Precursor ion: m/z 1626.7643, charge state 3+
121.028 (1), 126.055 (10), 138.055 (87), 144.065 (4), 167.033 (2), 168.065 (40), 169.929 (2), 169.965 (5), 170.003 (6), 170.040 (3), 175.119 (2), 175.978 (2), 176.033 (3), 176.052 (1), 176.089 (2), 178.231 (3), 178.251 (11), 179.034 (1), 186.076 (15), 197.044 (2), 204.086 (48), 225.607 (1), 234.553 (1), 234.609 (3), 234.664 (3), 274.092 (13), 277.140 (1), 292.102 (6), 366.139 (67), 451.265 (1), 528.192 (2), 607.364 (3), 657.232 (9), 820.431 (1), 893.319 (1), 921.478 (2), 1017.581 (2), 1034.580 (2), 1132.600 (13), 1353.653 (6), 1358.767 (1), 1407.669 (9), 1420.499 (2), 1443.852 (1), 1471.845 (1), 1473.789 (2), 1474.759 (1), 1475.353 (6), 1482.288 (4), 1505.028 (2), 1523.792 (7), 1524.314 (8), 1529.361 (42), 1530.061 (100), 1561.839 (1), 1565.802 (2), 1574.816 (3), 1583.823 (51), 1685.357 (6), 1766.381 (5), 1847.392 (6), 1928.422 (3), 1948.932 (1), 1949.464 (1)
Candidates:
#1 LSLHRPALEDLLLGSEAN(+1913.68)LTC(+57.02)TLTGLR via the M+1 peak: fairly confident, 90%
Formula: C201H338N42O94S | Theoretical neutral mass: 4876.2680 Da | Explained intensity: 59% | Bond coverage: 9 of 26 | Measured neutral mass: 4877.271 Da (M+1 peak)
Ion assignments: HexNAc fragment (138.06), HexNAc fragment (144.07), HexNAc-2H2O (168.07), y1 (175.12), HexNAc-H2O (186.08), HexNAc (204.09), NeuAc-H2O (274.09), NeuAc (292.10), HexHexNAc (366.14), b4 (451.27), Hex2HexNAc (528.19), b5 (607.36), HexHexNAcNeuAc (657.23), y7 (820.43), y8 (921.48), b9 (1017.58), b10 (1132.60), b12 (1358.77), a13 (1443.85), b13 (1471.85), Y0^2+ (1482.29), Y1^2+ (1583.82), Y2^2+ (1685.36), Y3^2+ (1766.38)

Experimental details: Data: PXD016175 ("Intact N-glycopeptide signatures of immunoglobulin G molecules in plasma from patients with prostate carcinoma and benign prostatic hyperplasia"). The sample analysed here came from Homo sapiens. Sample conditions: material: blood plasma, purified IgG; clinical group: prostate carcinoma; extract: HILIC N-glycopeptide enrichment. Protease: trypsin. Precursors were fragmented using HCD; instrument: Orbitrap Fusion Lumos.